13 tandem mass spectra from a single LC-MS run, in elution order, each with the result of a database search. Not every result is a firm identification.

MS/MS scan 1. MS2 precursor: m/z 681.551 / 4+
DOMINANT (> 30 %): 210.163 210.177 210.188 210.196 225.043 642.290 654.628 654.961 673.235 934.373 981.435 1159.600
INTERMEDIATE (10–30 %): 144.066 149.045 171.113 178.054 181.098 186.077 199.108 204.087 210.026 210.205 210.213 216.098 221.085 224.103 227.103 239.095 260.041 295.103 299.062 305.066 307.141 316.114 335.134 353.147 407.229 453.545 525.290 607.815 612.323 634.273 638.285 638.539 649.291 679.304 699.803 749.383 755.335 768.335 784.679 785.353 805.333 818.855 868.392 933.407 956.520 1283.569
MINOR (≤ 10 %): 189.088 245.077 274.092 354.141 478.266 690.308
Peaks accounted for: [(353.147, "b4-H2O"), (354.141, "THD internal"), (525.290, "y5"), (612.323, "y6"), (642.290, "y11^2+"), (654.628, "y17^3+"), (654.961, "y17^3+ isotope"), (679.304, "PEVTHD internal"), (699.803, "y12^2+"), (749.383, "y7"), (755.335, "y20^3+"), (768.335, "b15^2+"), (818.855, "y14^2+"), (868.392, "y15^2+"), (981.435, "y17^2+"), (1283.569, "y11")]
Rank 1: DGPTSSTNPEVTHDPC(+57.02)NYHSHGGVR with an M+2 precursor
Estimated probability: 90%
Not ruled out: n/a
Formula: C111H165N37O42S
From protein: Repulsive guidance molecule B (Rgmb, Q7TQ33)
Residues: 127-151

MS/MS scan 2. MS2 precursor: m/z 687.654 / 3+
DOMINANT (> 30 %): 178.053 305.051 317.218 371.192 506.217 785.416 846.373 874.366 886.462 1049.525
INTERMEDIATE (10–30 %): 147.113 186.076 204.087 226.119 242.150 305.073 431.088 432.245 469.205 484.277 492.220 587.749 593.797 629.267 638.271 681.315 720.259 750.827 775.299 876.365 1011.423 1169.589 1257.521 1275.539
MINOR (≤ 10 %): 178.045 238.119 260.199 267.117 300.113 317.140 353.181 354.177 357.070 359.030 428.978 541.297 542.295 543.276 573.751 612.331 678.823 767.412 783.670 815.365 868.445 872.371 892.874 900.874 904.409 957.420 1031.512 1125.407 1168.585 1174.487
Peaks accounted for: [(147.113, "y1"), (226.119, "PQ internal"), (260.199, "y2"), (300.113, "b2-NH3"), (317.140, "b2"), (317.218, "y3"), (354.177, "PQQ internal"), (432.245, "y4"), (469.205, "PQQN(+0.98) internal"), (506.217, "b9^2+"), (543.276, "y5-NH3"), (587.749, "b10^2+"), (593.797, "y10^2+"), (629.267, "b11-H2O^2+"), (638.271, "b11^2+"), (681.315, "p-H2O^3+"), (750.827, "b13^2+"), (775.299, "b7"), (785.416, "y7"), (815.365, "y15-NH3^2+"), (846.373, "a8"), (868.445, "y8-H2O"), (872.371, "b15^2+"), (874.366, "b8"), (886.462, "y8"), (900.874, "b16^2+"), (957.420, "b17^2+"), (1011.423, "b9"), (1031.512, "y9-H2O"), (1049.525, "y9"), (1168.585, "y10-H2O"), (1169.589, "y10-H2O isotope"), (1174.487, "b10"), (1257.521, "b11-H2O"), (1275.539, "b11")]
Rank 1: C(+57.02)RPC(+57.02)GSGVHYTPQQN(+0.98)GLK with an M+1 precursor
Estimated probability: 90%
Not ruled out: n/a
Formula: C85H134N28O28S2
From protein: Ephrin type-A receptor 4 (Epha4, Q03137)
Residues: 377-394

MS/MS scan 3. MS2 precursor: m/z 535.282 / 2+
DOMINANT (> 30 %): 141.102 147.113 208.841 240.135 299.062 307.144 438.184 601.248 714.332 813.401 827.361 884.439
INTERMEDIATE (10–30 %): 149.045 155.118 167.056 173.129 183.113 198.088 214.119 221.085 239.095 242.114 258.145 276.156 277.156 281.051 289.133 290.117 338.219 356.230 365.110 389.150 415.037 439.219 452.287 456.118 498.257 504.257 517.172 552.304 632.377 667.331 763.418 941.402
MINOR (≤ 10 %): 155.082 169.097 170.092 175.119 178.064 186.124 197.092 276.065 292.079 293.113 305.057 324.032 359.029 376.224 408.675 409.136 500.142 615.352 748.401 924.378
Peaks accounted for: [(147.113, "y1"), (186.124, "b1"), (240.135, "b2-NH3"), (289.133, "y2-H2O"), (290.117, "y2-NH3"), (307.144, "y2"), (338.219, "b3-H2O"), (356.230, "b3"), (376.224, "VLY internal"), (438.184, "y3"), (452.287, "b4-NH3"), (601.248, "y4"), (615.352, "b5-NH3"), (632.377, "b5"), (714.332, "y5"), (763.418, "b6"), (813.401, "y6"), (884.439, "y7")]
Rank 1: (+57.02)-KAVLYMC(+57.02)K
Estimated probability: 75%
Not ruled out: K(+57.02)AVLYMC(+57.02)K (15%)
From protein: Prostaglandin-H2 D-isomerase (Ptgds, O09114)
Residues: 59-66

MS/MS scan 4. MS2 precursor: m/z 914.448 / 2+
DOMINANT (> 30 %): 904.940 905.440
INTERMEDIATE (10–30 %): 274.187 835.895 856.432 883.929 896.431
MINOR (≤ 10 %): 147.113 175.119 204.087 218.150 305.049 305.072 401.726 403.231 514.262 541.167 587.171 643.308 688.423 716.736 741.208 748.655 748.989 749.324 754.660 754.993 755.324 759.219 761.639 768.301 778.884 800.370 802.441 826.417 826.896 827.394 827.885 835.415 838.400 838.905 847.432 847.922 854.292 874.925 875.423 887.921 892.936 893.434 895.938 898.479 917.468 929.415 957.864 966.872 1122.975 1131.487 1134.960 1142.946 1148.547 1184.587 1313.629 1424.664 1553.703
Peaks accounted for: [(175.119, "y1"), (274.187, "y2"), (403.231, "y3"), (514.262, "b4"), (643.308, "b5"), (800.370, "y6"), (826.896, "b13^2+"), (827.394, "b13^2+ isotope"), (847.432, "y13-H2O^2+"), (847.922, "y13-NH3^2+"), (856.432, "y13^2+"), (898.479, "b7"), (904.940, "p-H2O^2+"), (905.440, "p-NH3^2+"), (929.415, "y7"), (1184.587, "y9"), (1313.629, "y10"), (1424.664, "b11"), (1553.703, "b12")]
Rank 1: DRLEEVREHMEEVR with an M+1 precursor
Estimated probability: 99%
Not ruled out: n/a
Formula: C74H123N25O27S
From protein: Apolipoprotein E (Apoe, P08226)
Residues: 237-250

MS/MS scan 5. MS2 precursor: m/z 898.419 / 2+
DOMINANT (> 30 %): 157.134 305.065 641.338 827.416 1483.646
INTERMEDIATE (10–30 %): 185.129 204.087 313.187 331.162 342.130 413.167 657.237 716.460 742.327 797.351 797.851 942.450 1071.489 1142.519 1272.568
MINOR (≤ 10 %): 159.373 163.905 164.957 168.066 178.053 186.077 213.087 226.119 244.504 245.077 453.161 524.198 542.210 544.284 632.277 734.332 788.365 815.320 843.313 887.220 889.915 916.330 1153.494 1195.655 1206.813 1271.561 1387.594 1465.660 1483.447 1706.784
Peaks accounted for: [(157.134, "a2"), (185.129, "b2"), (213.087, "PD internal"), (226.119, "QP internal"), (245.077, "DE internal"), (313.187, "b3"), (331.162, "y3"), (342.130, "PDE internal"), (413.167, "PDEA internal"), (542.210, "PDEAE internal"), (544.284, "y5"), (641.338, "y6"), (657.237, "PDEAED internal"), (742.327, "y13^2+"), (797.351, "y14-H2O^2+"), (797.851, "y14-H2O^2+ isotope"), (827.416, "y7"), (942.450, "y8"), (1071.489, "y9"), (1142.519, "y10"), (1271.561, "y11"), (1272.568, "y11 isotope"), (1465.660, "b13"), (1483.646, "y13"), (1706.784, "y15-H2O")]
Rank 1: ALQPDEAEDWPGRPQS
Estimated probability: 99%
Not ruled out: n/a
Formula: C77H114N22O28
From protein: Proline-rich transmembrane protein 3 (Prrt3, Q6PE13)
Residues: 377-392

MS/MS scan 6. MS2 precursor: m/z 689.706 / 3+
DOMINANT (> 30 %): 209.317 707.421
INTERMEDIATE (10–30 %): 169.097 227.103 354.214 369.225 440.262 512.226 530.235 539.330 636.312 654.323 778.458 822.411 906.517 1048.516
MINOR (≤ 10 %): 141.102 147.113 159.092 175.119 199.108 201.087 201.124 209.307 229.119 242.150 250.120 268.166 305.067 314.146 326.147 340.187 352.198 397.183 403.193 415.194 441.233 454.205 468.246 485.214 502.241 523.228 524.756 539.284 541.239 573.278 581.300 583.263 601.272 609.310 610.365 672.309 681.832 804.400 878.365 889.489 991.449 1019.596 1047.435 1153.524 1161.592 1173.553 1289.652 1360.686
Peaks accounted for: [(141.102, "PA-CO internal"), (169.097, "PA internal"), (175.119, "y1"), (199.108, "PE-CO internal"), (201.124, "SL internal"), (227.103, "PE internal"), (242.150, "IQ internal"), (268.166, "PAV internal"), (326.147, "THS internal"), (340.187, "PEI internal"), (352.198, "y3-NH3"), (354.214, "y7^2+"), (369.225, "y3"), (403.193, "b8-NH3^2+"), (440.262, "y4"), (454.205, "b4"), (468.246, "PEIQ internal"), (523.228, "b5-H2O"), (524.756, "b10^2+"), (539.284, "PEIQA internal"), (539.330, "y5"), (541.239, "b5"), (581.300, "b11^2+"), (610.365, "y6"), (636.312, "b6-H2O"), (654.323, "b6"), (707.421, "y7"), (778.458, "y8"), (804.400, "b8-H2O"), (822.411, "b8"), (889.489, "y9-NH3"), (906.517, "y9"), (1019.596, "y10"), (1048.516, "b10"), (1161.592, "b11"), (1289.652, "b12"), (1360.686, "b13")]
Rank 1: SQTHSLPAPEIQAPAVAPPR
Estimated probability: 99%
Not ruled out: n/a
Formula: C91H147N27O28
From protein: Neurosecretory protein VGF (Vgf, Q0VGU4)
Residues: 123-142

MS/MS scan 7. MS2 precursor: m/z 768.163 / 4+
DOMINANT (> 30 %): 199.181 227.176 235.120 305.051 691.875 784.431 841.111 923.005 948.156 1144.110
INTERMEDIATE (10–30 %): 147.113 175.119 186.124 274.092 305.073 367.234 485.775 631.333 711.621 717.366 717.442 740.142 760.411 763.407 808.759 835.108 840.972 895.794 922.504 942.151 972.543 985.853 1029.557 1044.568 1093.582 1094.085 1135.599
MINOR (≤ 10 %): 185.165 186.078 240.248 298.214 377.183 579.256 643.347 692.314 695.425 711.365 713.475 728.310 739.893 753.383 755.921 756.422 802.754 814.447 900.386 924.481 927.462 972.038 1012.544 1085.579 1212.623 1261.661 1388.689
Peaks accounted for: [(175.119, "y1"), (186.124, "GK internal"), (199.181, "a2"), (227.176, "b2"), (235.120, "PH internal"), (298.214, "b3"), (367.234, "b4-H2O"), (485.775, "y8^2+"), (579.256, "PHTQD internal"), (643.347, "y11^2+"), (691.875, "y12^2+"), (711.365, "y25^4+"), (711.621, "y25^4+ isotope"), (755.921, "y13^2+"), (756.422, "y13^2+ isotope"), (763.407, "p-H2O^4+"), (784.431, "y14^2+"), (808.759, "y21^3+"), (814.447, "y7"), (840.972, "y15^2+"), (841.111, "y22^3+"), (922.504, "y16^2+"), (923.005, "y16^2+ isotope"), (924.481, "y24^3+"), (948.156, "y25^3+"), (972.038, "y17^2+"), (972.543, "y17^2+ isotope"), (985.853, "y26^3+"), (1029.557, "y18^2+"), (1085.579, "y9"), (1093.582, "y19^2+"), (1094.085, "y19^2+ isotope"), (1135.599, "y20-NH3^2+"), (1144.110, "y20^2+"), (1212.623, "y21^2+"), (1388.689, "b12")]
Rank 1: LLASYPHTQDVYIGKPSLDRPIQATER with an M+1 precursor
Estimated probability: 99%
Not ruled out: n/a
Formula: C137H218N38O42
From protein: Beta-1,3-N-acetylglucosaminyltransferase lunatic fringe (Lfng, O09010)
Residues: 212-238

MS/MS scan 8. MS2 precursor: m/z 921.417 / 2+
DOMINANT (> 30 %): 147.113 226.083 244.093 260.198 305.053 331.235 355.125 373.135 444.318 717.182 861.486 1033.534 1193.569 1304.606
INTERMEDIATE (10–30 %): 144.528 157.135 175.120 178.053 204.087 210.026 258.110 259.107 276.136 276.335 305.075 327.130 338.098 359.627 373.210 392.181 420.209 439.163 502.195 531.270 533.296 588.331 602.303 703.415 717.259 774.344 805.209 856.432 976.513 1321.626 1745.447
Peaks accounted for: [(147.113, "y1"), (226.083, "b2-H2O"), (244.093, "b2"), (260.198, "y2"), (276.136, "FQ internal"), (331.235, "y3"), (355.125, "b3-H2O"), (373.135, "b3"), (444.318, "y4"), (502.195, "b4-H2O"), (703.415, "y6"), (861.486, "y8"), (976.513, "y9"), (1033.534, "y10"), (1193.569, "y11"), (1304.606, "y12-NH3"), (1321.626, "y12")]
Rank 1: ENEFQC(+57.02)GDGTC(+57.02)VLAIK with an M+1 precursor
Estimated probability: 99%
Not ruled out: n/a
Formula: C76H121N21O28S2
From protein: Low-density lipoprotein receptor-related protein 8 (Lrp8, Q924X6)
Residues: 293-308

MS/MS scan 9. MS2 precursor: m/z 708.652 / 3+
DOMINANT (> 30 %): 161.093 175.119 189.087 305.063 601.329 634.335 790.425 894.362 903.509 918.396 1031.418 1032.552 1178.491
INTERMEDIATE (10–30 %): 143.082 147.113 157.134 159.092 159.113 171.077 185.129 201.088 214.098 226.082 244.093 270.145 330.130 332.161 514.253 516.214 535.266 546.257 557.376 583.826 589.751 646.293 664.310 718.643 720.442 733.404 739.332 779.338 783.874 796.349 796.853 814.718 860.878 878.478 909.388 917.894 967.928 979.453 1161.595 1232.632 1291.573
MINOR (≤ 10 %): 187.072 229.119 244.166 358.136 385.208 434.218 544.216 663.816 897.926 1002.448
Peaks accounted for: [(159.092, "immonium W"), (161.093, "a2"), (171.077, "b2-H2O"), (175.119, "y1"), (189.087, "b2"), (270.145, "b3-H2O"), (358.136, "NEN internal"), (516.214, "y8^2+"), (544.216, "NENW internal"), (589.751, "y9^2+"), (646.293, "y10^2+"), (664.310, "y5"), (739.332, "y11^2+"), (779.338, "y6"), (796.349, "y12^2+"), (796.853, "y12^2+ isotope"), (860.878, "y13^2+"), (894.362, "y7"), (909.388, "y14-NH3^2+"), (917.894, "y14^2+"), (918.396, "y14^2+ isotope"), (1031.418, "y8"), (1178.491, "y9"), (1291.573, "y10")]
Rank 1: TSVNENWLFHDDC(+57.02)TVER with an M+2 precursor
Estimated probability: 98%
Not ruled out: n/a
Formula: C90H132N26O32S
From protein: Reelin (Reln, Q60841)
Residues: 2706-2722

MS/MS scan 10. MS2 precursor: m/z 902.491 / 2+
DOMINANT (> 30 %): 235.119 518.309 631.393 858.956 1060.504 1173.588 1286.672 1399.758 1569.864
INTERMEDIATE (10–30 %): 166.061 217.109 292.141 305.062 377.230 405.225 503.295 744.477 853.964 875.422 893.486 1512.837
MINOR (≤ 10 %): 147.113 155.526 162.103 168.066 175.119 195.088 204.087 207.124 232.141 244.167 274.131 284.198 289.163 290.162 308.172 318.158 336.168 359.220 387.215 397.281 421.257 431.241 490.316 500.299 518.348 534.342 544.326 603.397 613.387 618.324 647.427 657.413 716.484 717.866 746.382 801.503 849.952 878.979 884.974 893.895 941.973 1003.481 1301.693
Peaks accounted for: [(175.119, "y1"), (195.088, "HG internal"), (207.124, "a2"), (217.109, "b2-H2O"), (232.141, "y2"), (235.119, "b2"), (274.131, "b3-H2O"), (284.198, "GIL internal"), (289.163, "y3"), (292.141, "b3"), (308.172, "HGI internal"), (377.230, "a4"), (387.215, "b4-H2O"), (397.281, "GILI internal"), (405.225, "b4"), (421.257, "HGIL internal"), (490.316, "a5"), (500.299, "b5-H2O"), (503.295, "y5"), (518.309, "b5"), (603.397, "a6"), (613.387, "b6-H2O"), (618.324, "y6"), (631.393, "b6"), (716.484, "a7"), (744.477, "b7"), (746.382, "y7"), (801.503, "b8"), (853.964, "y16^2+"), (875.422, "y8"), (893.486, "p-H2O^2+"), (1003.481, "y9"), (1060.504, "y10"), (1173.588, "y11"), (1286.672, "y12"), (1301.693, "b12"), (1399.758, "y13"), (1512.837, "y14"), (1569.864, "y15")]
Rank 1: PHGILILGQEQDTLGGR
Estimated probability: 99%
Not ruled out: n/a
Formula: C78H130N24O25

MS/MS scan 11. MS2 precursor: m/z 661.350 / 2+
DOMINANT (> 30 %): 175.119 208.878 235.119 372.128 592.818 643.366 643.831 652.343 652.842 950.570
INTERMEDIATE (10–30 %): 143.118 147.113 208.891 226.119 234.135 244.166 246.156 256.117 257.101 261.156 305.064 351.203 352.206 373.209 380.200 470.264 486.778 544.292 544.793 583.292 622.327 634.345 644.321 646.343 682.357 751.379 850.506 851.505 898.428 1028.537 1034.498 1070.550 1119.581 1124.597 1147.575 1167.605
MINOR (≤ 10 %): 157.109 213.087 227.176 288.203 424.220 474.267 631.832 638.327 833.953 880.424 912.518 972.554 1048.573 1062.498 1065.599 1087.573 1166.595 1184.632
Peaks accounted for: [(157.109, "y1-H2O"), (175.119, "y1"), (235.119, "b2"), (288.203, "y2"), (372.128, "b3"), (544.292, "y9^2+"), (544.793, "y9^2+ isotope"), (592.818, "y10^2+"), (652.343, "p-H2O^2+"), (652.842, "p-H2O^2+ isotope"), (950.570, "y8"), (1034.498, "b9"), (1070.550, "y9-NH3"), (1087.573, "y9"), (1119.581, "a10"), (1147.575, "b10"), (1167.605, "y10-NH3"), (1184.632, "y10")]
Rank 1: HPDYSVSLLLR with a sodium ion in place of a proton (+21.982 Da) (unlocalised)
Estimated probability: 90%
Not ruled out: n/a
From protein: Albumin (Alb, P07724)
Residues: 362-372

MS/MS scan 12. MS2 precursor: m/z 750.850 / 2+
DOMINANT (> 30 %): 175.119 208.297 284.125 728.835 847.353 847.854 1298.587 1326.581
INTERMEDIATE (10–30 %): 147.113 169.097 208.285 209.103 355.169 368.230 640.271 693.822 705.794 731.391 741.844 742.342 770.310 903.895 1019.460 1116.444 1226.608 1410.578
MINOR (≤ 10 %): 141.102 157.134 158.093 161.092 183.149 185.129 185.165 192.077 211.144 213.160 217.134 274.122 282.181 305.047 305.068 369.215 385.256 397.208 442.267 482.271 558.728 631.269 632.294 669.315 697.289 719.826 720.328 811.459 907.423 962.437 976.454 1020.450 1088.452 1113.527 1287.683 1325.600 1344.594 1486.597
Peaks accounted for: [(158.093, "y1-NH3"), (175.119, "y1"), (368.230, "y3-NH3"), (385.256, "y3"), (482.271, "y4-NH3"), (632.294, "y11-NH3^2+"), (669.315, "y12^2+"), (731.391, "y6"), (741.844, "p-H2O^2+"), (742.342, "p-NH3^2+"), (770.310, "b7"), (962.437, "y8-NH3"), (1019.460, "y9-NH3"), (1088.452, "a10"), (1116.444, "b10"), (1298.587, "a12"), (1326.581, "b12")]
Rank 1: YGPFGPEMTNPLR, carrying a sodium ion in place of a proton (+21.982 Da) at an undetermined site
Estimated probability: 25%
Not ruled out: another sequence or form (75%)

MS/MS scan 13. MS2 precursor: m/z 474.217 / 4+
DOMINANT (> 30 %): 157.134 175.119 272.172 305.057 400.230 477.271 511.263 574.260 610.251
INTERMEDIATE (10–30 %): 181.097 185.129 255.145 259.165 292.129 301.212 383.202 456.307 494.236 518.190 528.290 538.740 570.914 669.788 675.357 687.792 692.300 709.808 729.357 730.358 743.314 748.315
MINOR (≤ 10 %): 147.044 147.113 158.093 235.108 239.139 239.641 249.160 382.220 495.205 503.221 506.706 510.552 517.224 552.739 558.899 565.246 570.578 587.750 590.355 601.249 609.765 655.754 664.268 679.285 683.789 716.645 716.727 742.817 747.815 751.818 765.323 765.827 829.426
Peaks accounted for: [(157.134, "a2"), (158.093, "y1-NH3"), (175.119, "y1"), (185.129, "b2"), (255.145, "y2-NH3"), (272.172, "y2"), (382.220, "y3-H2O"), (383.202, "y3-NH3"), (400.230, "y3"), (511.263, "y4-NH3"), (528.290, "y4"), (675.357, "y5"), (709.808, "y12^2+"), (765.323, "y13-NH3^2+"), (765.827, "y13-NH3^2+ isotope")]
Rank 1: ALYQAEAFTADFQQPR and a calcium ion in place of two protons (+37.947 Da), position not fixed by the fragments
Estimated probability: 40%
Not ruled out: another sequence or form (60%)

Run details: organism=Mus musculus. The study tests how amyloid pathology in the 5xFAD Alzheimer's disease mouse model changes the cerebrospinal fluid proteome, using an improved CSF collection method. CSF from 7-month-old 5xFAD mice and wild-type littermates (n = 5 each) was analysed by label-free LC-MS/MS with both data-dependent and data-independent acquisition. Sample details: material: cerebrospinal fluid. Peptides were produced with trypsin as the protease. The spectra come from Q Exactive HF, and fragmentation was by HCD.